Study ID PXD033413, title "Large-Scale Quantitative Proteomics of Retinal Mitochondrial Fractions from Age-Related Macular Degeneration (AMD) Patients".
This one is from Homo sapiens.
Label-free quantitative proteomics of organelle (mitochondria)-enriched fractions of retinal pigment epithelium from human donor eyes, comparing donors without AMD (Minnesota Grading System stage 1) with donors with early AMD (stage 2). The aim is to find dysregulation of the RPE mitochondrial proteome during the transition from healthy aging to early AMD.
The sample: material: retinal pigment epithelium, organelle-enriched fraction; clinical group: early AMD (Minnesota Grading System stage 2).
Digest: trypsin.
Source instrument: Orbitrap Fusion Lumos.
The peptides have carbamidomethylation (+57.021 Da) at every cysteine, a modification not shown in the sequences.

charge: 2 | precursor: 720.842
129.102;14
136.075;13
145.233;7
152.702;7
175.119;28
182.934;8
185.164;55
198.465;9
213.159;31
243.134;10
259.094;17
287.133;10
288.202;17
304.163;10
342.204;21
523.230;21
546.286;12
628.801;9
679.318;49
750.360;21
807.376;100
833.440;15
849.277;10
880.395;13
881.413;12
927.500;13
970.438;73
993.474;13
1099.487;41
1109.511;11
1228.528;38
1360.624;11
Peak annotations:
mz,ion
136.075,Y immonium
175.119,y1
185.164,a2
213.159,b2
243.134,internal LE
259.094,internal EE
342.204,b3
523.230,y4
679.318,y6
750.360,y7
807.376,y8
970.438,y9
1099.487,y10
1228.528,y11
Candidate: VLEEYGAGVCSTR
Confidence: confident
Competing matches: -
Modifications: only the fixed ones
Formula: C60H97N17O22S
Theoretical neutral mass: 1439.6715 Da
Intensity explained: 72%
Backbone bonds with an ion: 8 of 12
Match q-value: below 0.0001
Protein's organism: Homo sapiens
Observed mass: 1439.669 Da
Residues the ladder does not order: V1-L2, G8-V9, C10-T12